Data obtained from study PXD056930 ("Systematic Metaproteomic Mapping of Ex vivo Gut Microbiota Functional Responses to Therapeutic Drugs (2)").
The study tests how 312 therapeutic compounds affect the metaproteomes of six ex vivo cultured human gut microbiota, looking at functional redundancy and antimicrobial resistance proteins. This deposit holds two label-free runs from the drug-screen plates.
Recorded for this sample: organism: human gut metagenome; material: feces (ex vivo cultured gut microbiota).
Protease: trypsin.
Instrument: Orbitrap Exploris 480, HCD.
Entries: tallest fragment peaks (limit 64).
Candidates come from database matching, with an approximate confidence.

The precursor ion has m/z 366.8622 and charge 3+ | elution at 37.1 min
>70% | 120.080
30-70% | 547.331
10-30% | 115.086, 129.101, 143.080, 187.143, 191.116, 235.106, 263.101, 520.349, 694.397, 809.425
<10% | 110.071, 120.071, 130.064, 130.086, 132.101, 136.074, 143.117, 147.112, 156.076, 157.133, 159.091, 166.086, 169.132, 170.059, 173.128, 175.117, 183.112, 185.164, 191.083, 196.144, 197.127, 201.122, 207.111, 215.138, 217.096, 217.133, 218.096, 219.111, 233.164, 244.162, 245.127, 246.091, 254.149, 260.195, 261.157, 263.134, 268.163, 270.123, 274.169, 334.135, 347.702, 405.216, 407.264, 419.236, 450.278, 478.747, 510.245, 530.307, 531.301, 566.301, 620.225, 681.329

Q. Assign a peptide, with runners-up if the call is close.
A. AAFDFPFRK
Assignment confidence: firm

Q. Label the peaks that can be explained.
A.
imm(F): 120.080
y4: 547.331
a2: 115.086
internal AF-CO: 191.116
internal FD-CO: 235.106
y5: 694.397
internal FD: 263.101
b2: 143.080
y6: 809.425
y1-H2O: 129.101
y4++: 274.169
internal AFD: 334.135
y1: 147.112
y5++: 347.702
internal AF: 219.111
y3: 450.278
internal FP-CO: 217.133
y4-NH3: 530.307
y1-NH3: 130.086
y6++: 405.216
internal FP: 245.127
y7++: 478.747

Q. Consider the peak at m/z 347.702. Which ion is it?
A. m/z 347.702 = y5++; the last 5 residues (FPFRK), charge 2+.

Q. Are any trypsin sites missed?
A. 1, located after R8.

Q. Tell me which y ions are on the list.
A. y1, y3, y4, y5, y6 and y7.

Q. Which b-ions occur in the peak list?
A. b2.